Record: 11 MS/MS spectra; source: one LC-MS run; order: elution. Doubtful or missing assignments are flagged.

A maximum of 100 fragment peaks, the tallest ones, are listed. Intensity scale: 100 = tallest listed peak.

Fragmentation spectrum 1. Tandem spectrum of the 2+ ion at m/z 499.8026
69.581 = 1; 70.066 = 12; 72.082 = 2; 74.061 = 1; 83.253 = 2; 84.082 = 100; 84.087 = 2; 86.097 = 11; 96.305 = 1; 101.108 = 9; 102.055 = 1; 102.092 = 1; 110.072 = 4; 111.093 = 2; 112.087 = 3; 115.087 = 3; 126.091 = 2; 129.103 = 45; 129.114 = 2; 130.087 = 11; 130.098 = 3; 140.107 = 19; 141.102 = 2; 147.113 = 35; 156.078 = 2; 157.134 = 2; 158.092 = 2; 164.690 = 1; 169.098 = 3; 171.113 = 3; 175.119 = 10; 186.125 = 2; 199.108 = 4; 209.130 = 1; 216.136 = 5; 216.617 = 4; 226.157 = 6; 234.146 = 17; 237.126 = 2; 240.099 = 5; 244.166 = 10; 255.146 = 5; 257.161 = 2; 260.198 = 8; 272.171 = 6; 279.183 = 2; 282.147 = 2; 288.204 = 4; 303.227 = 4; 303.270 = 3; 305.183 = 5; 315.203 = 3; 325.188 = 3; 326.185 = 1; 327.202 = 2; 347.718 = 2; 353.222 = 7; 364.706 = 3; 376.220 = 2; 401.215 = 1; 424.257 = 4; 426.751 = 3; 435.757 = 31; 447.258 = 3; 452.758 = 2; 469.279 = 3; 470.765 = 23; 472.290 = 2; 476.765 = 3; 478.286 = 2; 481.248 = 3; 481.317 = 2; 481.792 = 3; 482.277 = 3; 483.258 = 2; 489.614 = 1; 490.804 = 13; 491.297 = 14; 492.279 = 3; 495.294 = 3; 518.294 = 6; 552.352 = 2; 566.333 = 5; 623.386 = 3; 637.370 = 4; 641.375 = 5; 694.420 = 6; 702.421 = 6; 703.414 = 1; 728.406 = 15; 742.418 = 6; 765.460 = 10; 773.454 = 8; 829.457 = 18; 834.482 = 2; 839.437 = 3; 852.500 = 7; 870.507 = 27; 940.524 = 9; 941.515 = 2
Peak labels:
  147.113 y1
  234.146 y2
  305.183 y3
  376.220 y4
  447.258 y5
  518.294 y6
  702.421 y7
  773.454 y8
  870.507 y9
  435.757 y9^2
  226.157 b2
  481.317 b4
  552.352 b5
  623.386 b6
  694.420 b7
  347.718 b7^2
  765.460 b8
  852.500 b9
  426.751 b9^2
  129.103 y1-H2O
  130.087 y1-NH3
  216.136 y2-H2O
  209.130 b2-NH3
  279.183 b3-H2O
  834.482 b9-H2O
  101.108 a1
  490.804 p-H2O^2
  491.297 p-NH3^2
  327.202 int. AK[Propionyl]A
  353.222 int. PAK[Propionyl]
  424.257 int. PAK[Propionyl]A
  495.294 int. PAK[Propionyl]AA
  566.333 int. PAK[Propionyl]AAA
  70.066 P immonium
  84.082 K-NH3 immonium
Possible sequences:
1) KPAK[Propionyl]AAAASK (confidence 90%)

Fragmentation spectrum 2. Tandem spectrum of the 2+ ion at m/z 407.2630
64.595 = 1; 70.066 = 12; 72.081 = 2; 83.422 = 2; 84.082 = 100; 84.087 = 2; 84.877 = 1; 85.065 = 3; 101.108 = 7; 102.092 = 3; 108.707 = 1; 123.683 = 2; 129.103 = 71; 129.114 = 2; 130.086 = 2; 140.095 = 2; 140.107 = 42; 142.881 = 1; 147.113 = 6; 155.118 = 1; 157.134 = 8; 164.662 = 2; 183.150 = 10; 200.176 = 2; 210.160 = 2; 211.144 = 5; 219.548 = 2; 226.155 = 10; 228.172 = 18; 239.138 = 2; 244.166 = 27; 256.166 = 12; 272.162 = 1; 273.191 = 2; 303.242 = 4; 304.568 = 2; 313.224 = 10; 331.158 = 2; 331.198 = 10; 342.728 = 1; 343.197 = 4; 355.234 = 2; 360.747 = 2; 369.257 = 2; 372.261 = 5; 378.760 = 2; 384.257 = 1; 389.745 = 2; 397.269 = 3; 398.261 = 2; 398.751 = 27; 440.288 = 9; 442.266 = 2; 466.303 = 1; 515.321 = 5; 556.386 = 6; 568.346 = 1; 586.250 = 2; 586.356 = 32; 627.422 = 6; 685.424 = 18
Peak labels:
  147.113 y1
  244.166 y2
  331.198 y3
  515.321 y4
  586.356 y5
  685.424 y6
  228.172 b2
  129.103 y1-H2O
  130.086 y1-NH3
  226.155 y2-H2O
  568.346 y5-H2O
  210.160 b2-H2O
  211.144 b2-NH3
  466.303 b4-NH3
  101.108 a1
  200.176 a2
  398.261 p-H2O^2
  398.751 p-NH3^2
  343.197 int. AK[Propionyl]S
  355.234 int. VAK[Propionyl]
  442.266 int. VAK[Propionyl]S
  70.066 P immonium
  72.081 V immonium
  84.082 K-NH3 immonium
Possible sequences:
1) KVAK[Propionyl]SPK (confidence 85%)

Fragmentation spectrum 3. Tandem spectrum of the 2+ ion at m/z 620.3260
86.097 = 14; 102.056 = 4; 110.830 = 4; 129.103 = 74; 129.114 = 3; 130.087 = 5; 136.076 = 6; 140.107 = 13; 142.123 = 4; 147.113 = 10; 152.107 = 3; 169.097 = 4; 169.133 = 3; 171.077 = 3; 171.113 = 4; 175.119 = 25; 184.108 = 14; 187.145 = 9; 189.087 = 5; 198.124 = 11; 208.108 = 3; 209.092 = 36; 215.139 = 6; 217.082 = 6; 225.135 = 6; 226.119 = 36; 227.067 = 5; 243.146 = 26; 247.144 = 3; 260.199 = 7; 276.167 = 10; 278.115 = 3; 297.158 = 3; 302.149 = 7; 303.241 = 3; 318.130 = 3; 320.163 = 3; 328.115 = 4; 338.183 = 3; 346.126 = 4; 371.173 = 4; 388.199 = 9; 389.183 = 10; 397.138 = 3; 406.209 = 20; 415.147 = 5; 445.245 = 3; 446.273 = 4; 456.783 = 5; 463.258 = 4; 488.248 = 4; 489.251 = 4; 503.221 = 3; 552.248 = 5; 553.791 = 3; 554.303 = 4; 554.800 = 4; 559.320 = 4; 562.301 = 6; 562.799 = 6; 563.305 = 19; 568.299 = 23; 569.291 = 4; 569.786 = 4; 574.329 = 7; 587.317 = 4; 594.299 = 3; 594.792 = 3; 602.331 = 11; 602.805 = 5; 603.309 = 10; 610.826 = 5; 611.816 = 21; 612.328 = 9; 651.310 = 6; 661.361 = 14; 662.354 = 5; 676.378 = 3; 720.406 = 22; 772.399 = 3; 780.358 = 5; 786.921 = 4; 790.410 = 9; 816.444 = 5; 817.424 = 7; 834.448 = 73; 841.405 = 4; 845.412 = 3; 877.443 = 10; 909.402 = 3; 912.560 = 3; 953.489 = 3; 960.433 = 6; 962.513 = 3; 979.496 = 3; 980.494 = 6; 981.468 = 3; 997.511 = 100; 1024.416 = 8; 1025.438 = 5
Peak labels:
  175.119 y1
  338.183 y2
  720.406 y5
  834.448 y6
  997.511 y7
  563.305 y8^2
  243.146 b2
  406.209 b3
  602.331 y4-NH3
  816.444 y6-H2O
  817.424 y6-NH3
  979.496 y7-H2O
  980.494 y7-NH3
  554.303 y8-H2O^2
  225.135 b2-H2O
  226.119 b2-NH3
  388.199 b3-H2O
  389.183 b3-NH3
  503.221 b4-NH3
  302.149 b5-H2O^2
  611.816 p-NH3^2
  278.115 int. YN
  445.245 int. PK[Propionyl]Y
  129.114 R immonium
  136.076 Y immonium
  554.800 y8-H2O^2 13C
Possible sequences:
1) NKYNTPK[Propionyl]YR (confidence 90%)

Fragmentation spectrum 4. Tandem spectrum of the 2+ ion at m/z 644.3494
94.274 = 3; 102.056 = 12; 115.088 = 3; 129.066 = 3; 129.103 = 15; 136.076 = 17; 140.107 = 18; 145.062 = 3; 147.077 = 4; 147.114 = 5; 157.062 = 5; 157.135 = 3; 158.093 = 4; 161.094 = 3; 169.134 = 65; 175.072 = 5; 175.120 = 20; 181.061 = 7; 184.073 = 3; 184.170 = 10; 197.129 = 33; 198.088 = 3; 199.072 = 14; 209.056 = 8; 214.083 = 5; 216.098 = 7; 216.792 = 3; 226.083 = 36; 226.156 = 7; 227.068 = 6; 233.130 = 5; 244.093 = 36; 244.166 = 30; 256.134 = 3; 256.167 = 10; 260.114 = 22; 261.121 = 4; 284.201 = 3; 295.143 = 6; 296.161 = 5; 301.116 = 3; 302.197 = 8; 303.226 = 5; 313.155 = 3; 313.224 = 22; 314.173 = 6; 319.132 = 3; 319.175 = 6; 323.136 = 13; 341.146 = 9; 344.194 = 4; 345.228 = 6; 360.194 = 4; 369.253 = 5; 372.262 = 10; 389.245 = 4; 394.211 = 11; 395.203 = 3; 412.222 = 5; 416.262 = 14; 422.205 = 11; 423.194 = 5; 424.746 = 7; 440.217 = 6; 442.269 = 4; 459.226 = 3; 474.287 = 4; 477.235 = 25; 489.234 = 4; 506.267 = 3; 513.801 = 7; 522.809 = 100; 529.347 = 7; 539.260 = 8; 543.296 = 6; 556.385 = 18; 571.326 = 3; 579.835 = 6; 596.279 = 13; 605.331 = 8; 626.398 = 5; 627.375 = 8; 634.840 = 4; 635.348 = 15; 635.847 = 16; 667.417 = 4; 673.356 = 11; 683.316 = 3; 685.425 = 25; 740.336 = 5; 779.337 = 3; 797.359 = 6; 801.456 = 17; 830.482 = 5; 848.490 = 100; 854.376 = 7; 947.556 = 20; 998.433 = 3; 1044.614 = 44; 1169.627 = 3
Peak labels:
  147.114 y1
  244.166 y2
  372.262 y3
  556.385 y4
  685.425 y5
  848.490 y6
  424.746 y6^2
  947.556 y7
  474.287 y7^2
  1044.614 y8
  522.809 y8^2
  579.835 y9^2
  244.093 b2
  341.146 b3
  440.217 b4
  129.103 y1-H2O
  226.156 y2-H2O
  667.417 y5-H2O
  830.482 y6-H2O
  513.801 y8-H2O^2
  226.083 b2-H2O
  227.068 b2-NH3
  323.136 b3-H2O
  422.205 b4-H2O
  423.194 b4-NH3
  102.056 a1
  216.098 a2
  313.155 a3
  412.222 a4
  635.348 p-H2O^2
  635.847 p-NH3^2
  169.134 int. PV-CO
  197.129 int. PV
  296.161 int. EK[Propionyl]-H2O
  313.224 int. K[Propionyl]K
  314.173 int. EK[Propionyl]
  360.194 int. PVY
  442.269 int. EK[Propionyl]K
  459.226 int. YEK[Propionyl]-H2O
  477.235 int. YEK[Propionyl]
  489.234 int. PVYE
  605.331 int. YEK[Propionyl]K
  673.356 int. PVYEK[Propionyl]
  801.456 int. PVYEK[Propionyl]K
  136.076 Y immonium
Possible sequences:
1) ENPVYEK[Propionyl]KPK (confidence 90%)

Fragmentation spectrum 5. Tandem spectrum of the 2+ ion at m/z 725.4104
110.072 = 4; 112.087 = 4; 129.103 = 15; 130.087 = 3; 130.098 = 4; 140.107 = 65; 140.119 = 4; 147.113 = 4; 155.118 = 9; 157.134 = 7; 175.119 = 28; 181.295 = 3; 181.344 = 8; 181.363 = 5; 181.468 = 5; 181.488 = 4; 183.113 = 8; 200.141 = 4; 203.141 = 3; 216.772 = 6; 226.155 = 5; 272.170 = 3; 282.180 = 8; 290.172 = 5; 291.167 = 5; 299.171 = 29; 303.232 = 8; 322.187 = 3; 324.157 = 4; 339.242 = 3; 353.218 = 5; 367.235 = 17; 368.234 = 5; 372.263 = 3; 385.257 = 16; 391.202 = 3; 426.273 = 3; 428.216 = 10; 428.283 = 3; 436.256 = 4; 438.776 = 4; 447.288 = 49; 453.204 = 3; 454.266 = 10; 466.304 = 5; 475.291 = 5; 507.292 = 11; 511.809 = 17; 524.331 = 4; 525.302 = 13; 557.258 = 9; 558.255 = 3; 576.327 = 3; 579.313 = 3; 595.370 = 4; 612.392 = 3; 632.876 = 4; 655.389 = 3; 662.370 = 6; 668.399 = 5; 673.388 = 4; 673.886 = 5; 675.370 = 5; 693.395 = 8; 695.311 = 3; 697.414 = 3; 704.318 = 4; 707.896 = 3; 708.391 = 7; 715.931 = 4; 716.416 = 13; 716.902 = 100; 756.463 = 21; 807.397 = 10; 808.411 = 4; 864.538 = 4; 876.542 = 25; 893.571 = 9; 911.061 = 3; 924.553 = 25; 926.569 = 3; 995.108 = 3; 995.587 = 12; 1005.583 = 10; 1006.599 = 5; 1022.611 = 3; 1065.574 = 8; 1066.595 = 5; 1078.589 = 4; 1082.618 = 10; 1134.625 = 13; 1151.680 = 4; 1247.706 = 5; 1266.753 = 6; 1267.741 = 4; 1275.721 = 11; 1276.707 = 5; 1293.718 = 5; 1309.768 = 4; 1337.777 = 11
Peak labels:
  175.119 y1
  385.257 y3
  612.392 y5
  893.571 y7
  447.288 y7^2
  1022.611 y8
  511.809 y8^2
  576.327 y9^2
  668.399 y10^2
  299.171 b2
  428.216 b3
  557.258 b4
  1065.574 b8
  1275.721 b10
  368.234 y3-NH3
  524.331 y4-NH3
  595.370 y5-NH3
  876.542 y7-NH3
  438.776 y7-NH3^2
  1005.583 y8-NH3
  1134.625 y9-NH3
  1247.706 a10
  716.416 p-H2O^2
  716.902 p-NH3^2
  282.180 int. PK[Propionyl]
  353.218 int. PK[Propionyl]A
  112.087 R-NH3 immonium
Possible sequences:
1) NK[Propionyl]EEPK[Propionyl]ARPLR (confidence 90%)

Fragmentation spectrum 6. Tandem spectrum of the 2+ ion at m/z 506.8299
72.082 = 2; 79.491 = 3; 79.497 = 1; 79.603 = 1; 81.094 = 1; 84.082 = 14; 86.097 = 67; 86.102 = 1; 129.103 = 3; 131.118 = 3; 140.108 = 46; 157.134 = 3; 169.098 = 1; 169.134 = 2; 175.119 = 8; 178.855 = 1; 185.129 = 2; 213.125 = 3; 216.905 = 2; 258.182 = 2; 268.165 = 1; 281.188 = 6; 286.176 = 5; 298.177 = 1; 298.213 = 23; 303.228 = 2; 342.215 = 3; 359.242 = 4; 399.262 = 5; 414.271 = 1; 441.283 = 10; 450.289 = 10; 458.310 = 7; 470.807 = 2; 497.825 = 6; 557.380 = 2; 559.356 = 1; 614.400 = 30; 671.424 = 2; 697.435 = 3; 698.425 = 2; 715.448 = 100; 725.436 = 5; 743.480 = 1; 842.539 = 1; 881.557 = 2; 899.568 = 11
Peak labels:
  175.119 y1
  359.242 y2
  458.310 y3
  557.380 y4
  614.400 y5
  715.448 y6
  899.568 y7
  450.289 y7^2
  298.213 b2
  399.262 b3
  342.215 y2-NH3
  441.283 y3-NH3
  697.435 y6-H2O
  698.425 y6-NH3
  881.557 y7-H2O
  281.188 b2-NH3
  497.825 p-H2O^2
  258.182 int. K[Propionyl]T-CO
  268.165 int. K[Propionyl]T-H2O
  286.176 int. K[Propionyl]T
  72.082 V immonium
  86.097 L/I immonium
Possible sequences:
1) IK[Propionyl]TGVVK[Propionyl]R (confidence 90%)

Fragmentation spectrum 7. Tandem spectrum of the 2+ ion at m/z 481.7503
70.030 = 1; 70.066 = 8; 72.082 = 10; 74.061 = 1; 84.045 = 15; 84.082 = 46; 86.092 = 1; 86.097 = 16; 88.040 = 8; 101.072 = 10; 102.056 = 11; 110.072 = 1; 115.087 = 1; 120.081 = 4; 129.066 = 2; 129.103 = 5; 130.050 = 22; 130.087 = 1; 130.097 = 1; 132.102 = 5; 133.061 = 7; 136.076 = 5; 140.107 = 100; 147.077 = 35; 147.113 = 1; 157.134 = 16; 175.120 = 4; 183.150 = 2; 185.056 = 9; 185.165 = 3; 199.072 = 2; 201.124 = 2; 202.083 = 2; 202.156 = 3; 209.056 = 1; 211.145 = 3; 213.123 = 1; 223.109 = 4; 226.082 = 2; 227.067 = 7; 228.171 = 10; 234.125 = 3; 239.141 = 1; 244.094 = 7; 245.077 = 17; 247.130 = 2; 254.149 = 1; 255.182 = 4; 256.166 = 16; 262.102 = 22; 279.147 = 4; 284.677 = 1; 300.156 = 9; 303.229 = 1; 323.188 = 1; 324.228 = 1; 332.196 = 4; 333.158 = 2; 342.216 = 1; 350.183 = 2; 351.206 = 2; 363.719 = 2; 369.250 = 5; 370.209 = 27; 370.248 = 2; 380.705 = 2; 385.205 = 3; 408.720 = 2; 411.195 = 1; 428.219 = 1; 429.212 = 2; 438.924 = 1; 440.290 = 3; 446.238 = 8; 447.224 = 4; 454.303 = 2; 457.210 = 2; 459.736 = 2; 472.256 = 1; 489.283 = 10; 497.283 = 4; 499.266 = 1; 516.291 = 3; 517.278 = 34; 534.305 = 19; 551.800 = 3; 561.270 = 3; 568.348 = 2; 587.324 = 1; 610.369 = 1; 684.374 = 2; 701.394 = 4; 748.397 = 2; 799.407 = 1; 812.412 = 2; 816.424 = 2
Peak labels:
  147.077 y1
  262.102 y2
  256.166 b2
  370.209 b3
  517.278 b4
  701.394 b5
  351.206 b5^2
  816.424 b6
  408.720 b6^2
  129.066 y1-H2O
  130.050 y1-NH3
  244.094 y2-H2O
  245.077 y2-NH3
  428.219 y3-H2O
  239.141 b2-NH3
  499.266 b4-H2O
  684.374 b5-NH3
  799.407 b6-NH3
  157.134 a1
  228.171 a2
  342.216 a3
  489.283 a4
  333.158 int. ANF
  446.238 int. NFK[Propionyl]
  447.224 int. FK[Propionyl]D
  561.270 int. NFK[Propionyl]D
  84.045 Q-NH3 immonium
  88.040 D immonium
  101.072 Q immonium
  120.081 F immonium
Possible sequences:
1) K[Propionyl]ANFK[Propionyl]DQ (confidence 65%)
2) [Propionyl]-KANFK[Propionyl]DQ (confidence 10%)
The fragments leave the site open.

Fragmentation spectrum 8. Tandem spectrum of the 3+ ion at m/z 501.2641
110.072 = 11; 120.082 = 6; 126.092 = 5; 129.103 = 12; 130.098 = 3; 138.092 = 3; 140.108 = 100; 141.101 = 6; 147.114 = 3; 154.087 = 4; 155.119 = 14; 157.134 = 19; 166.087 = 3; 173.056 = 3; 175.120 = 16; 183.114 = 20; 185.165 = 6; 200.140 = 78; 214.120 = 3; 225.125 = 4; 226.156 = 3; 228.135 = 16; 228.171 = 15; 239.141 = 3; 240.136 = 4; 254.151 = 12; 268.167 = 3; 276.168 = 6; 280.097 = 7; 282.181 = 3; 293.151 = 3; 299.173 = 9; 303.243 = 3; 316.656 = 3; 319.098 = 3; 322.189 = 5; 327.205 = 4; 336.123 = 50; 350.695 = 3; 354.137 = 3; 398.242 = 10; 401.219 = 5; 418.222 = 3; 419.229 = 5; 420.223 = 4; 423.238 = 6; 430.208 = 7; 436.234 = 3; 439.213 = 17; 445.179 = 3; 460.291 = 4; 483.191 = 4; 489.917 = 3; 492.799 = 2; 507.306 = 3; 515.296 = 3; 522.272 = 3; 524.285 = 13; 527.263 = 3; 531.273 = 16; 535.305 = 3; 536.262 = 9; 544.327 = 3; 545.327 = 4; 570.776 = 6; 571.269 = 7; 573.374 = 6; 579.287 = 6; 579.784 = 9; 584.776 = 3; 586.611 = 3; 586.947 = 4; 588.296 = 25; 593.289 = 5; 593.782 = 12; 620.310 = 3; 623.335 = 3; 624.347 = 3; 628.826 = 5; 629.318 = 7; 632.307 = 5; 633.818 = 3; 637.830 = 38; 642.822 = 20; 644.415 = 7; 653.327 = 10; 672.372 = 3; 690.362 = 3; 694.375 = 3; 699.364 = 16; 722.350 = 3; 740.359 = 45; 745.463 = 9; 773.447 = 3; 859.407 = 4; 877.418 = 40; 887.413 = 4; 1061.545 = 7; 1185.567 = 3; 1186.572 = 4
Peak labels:
  175.120 y1
  276.168 y2
  423.238 y3
  524.285 y4
  653.327 y5
  740.359 y6
  877.418 y7
  439.213 y7^2
  1061.545 y8
  531.273 y8^2
  588.296 y9^2
  637.830 y10^2
  694.375 y11^2
  228.135 b2
  327.205 b3
  722.350 y6-H2O
  859.407 y7-H2O
  430.208 y7-H2O^2
  522.272 y8-H2O^2
  579.287 y9-H2O^2
  579.784 y9-NH3^2
  628.826 y10-H2O^2
  629.318 y10-NH3^2
  200.140 a2
  214.120 int. VN
  299.173 int. NK[Propionyl]
  322.189 int. K[Propionyl]H
  398.242 int. VNK[Propionyl]
  436.234 int. NK[Propionyl]H
  535.305 int. VNK[Propionyl]H
  110.072 H immonium
  120.082 F immonium
Possible sequences:
1) NLVNK[Propionyl]HSETFTR (confidence 90%)

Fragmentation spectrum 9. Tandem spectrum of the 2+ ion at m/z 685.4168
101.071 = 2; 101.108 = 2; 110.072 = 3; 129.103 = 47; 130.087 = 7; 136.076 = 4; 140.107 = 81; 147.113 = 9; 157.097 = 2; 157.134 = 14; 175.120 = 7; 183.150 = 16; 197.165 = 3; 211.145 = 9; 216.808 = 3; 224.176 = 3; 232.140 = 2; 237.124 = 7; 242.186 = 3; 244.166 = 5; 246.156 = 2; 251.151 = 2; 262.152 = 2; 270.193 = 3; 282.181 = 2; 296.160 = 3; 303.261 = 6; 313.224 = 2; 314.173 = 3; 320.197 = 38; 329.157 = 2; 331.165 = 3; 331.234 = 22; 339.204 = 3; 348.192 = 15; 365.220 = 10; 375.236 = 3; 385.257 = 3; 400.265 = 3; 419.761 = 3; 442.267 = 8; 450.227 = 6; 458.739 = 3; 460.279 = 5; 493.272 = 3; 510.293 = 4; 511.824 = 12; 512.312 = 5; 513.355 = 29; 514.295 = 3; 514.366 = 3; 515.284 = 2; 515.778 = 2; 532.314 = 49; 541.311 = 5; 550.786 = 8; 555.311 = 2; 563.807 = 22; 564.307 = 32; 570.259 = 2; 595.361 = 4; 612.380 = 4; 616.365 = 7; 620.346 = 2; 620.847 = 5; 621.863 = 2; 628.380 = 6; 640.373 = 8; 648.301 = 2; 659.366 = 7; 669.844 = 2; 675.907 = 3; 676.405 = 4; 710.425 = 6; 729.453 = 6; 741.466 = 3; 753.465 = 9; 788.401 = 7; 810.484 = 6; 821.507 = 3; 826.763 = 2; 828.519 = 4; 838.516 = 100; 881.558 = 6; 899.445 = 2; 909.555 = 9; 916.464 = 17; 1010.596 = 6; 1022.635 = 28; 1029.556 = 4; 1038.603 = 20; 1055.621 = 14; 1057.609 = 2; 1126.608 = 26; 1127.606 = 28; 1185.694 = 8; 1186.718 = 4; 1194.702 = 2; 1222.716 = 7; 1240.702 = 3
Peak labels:
  147.113 y1
  331.234 y2
  460.279 y3
  616.365 y5
  729.453 y6
  828.519 y7
  329.157 b3
  541.311 b5
  640.373 b6
  753.465 b7
  810.484 b8
  909.555 b9
  1038.603 b10
  1222.716 b11
  129.103 y1-H2O
  130.087 y1-NH3
  313.224 y2-H2O
  442.267 y3-H2O
  612.380 a6
  881.558 a9
  1010.596 a10
  675.907 p-H2O^2
  676.405 p-NH3^2
  101.108 K immonium
Possible sequences:
1) GRDIVVLGVEK[Propionyl]K picked at isotope +1 (confidence 90%)

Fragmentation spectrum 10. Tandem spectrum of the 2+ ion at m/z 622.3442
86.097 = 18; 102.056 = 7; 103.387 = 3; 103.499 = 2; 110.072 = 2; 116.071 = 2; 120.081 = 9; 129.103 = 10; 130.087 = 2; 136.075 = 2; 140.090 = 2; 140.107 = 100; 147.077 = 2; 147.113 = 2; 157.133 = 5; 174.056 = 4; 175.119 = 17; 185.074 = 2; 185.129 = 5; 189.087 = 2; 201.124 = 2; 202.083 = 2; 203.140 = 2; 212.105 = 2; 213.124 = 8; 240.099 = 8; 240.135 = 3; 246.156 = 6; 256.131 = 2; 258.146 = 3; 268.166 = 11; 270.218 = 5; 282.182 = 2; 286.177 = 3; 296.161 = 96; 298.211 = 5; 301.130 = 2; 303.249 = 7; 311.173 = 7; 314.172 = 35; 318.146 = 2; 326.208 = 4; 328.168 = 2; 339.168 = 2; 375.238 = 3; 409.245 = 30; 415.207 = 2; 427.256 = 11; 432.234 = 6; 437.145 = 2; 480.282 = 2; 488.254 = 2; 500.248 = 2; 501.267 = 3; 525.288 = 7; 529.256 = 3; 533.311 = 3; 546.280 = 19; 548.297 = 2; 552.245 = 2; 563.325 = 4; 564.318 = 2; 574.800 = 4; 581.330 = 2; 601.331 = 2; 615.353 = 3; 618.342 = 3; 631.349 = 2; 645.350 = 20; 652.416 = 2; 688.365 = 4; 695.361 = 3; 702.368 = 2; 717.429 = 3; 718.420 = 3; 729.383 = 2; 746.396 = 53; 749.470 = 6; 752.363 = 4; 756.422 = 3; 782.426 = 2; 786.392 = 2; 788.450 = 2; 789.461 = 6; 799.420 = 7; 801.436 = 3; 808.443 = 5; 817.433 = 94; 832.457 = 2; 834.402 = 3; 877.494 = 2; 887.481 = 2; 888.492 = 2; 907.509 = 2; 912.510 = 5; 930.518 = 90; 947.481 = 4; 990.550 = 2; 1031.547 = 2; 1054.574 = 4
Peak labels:
  175.119 y1
  246.156 y2
  432.234 y3
  546.280 y4
  645.350 y5
  746.396 y6
  817.433 y7
  930.518 y8
  314.172 b2
  427.256 b3
  415.207 y3-NH3
  529.256 y4-NH3
  799.420 y7-H2O
  912.510 y8-H2O
  296.161 b2-H2O
  409.245 b3-H2O
  480.282 b4-H2O
  581.330 b5-H2O
  102.056 a1
  286.177 a2
  157.133 int. LA-CO
  185.129 int. LA
  201.124 int. TV
  270.218 int. K[Propionyl]L-CO
  298.211 int. K[Propionyl]L
  301.130 int. NW
  86.097 L/I immonium
Possible sequences:
1) EK[Propionyl]LATVNWAR (confidence 90%)

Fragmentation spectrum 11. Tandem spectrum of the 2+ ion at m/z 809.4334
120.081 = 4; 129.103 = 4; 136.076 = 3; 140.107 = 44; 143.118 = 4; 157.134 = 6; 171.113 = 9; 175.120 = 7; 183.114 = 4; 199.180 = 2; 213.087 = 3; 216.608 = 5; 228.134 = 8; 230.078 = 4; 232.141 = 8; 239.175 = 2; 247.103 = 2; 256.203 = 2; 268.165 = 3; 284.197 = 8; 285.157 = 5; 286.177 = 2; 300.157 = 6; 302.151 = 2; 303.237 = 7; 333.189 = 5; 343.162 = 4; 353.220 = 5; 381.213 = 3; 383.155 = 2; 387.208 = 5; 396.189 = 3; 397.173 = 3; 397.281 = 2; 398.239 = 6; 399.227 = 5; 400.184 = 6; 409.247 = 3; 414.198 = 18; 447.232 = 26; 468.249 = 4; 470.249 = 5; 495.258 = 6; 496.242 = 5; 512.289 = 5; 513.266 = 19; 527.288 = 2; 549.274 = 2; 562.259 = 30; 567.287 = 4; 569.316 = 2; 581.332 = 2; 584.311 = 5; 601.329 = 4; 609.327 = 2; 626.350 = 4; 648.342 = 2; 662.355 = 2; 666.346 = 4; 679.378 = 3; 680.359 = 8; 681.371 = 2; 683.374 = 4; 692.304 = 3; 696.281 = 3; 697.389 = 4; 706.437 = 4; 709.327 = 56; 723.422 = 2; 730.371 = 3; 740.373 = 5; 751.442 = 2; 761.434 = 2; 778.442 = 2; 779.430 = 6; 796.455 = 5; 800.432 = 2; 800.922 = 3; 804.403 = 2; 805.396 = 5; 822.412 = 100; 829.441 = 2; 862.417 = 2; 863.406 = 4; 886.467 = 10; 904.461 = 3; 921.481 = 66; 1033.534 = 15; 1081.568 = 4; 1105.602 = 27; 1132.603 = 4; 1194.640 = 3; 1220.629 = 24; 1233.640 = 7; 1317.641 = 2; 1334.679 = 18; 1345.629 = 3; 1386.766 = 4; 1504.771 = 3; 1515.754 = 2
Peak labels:
  175.120 y1
  232.141 y2
  333.189 y3
  447.232 y4
  562.259 y5
  709.327 y6
  822.412 y7
  921.481 y8
  1105.602 y9
  1220.629 y10
  1334.679 y11
  1504.771 y13
  171.113 b2
  284.197 b3
  398.239 b4
  513.266 b5
  697.389 b6
  796.455 b7
  692.304 y6-NH3
  804.403 y7-H2O
  904.461 y8-NH3
  1317.641 y11-NH3
  381.213 b4-NH3
  495.258 b5-H2O
  496.242 b5-NH3
  679.378 b6-H2O
  680.359 b6-NH3
  778.442 b7-H2O
  779.430 b7-NH3
  143.118 a2
  256.203 a3
  800.432 p-H2O^2
  800.922 p-NH3^2
  228.134 int. LN
  230.078 int. ND
  285.157 int. GLN
  300.157 int. DK[Propionyl]
  343.162 int. LND
  397.281 int. K[Propionyl]VL
  399.227 int. DK[Propionyl]V
  400.184 int. GLND
  414.198 int. NDK[Propionyl]
  120.081 F immonium
Possible sequences:
1) LGLNDK[Propionyl]VLFDNTGR (confidence 90%)

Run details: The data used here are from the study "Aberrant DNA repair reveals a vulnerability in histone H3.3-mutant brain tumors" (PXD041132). The biological source of the sample is Homo sapiens. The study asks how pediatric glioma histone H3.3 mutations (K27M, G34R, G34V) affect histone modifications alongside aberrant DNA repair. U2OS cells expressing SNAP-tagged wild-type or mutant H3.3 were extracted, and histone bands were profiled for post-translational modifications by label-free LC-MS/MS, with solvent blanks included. Total extracts run on SDS-PAGE; histone and SNAP-H3.3 bands excised, propionylated, trypsin digested, C8 StageTip cleaned; C18 nanoLC 50-min gradient, Q Exactive HF DDA top10. Experimental condition: strain: U2OS; material: cells (histone gel bands from total extract). Proteolytic enzyme: trypsin. Instrument and fragmentation method: Q Exactive HF, HCD.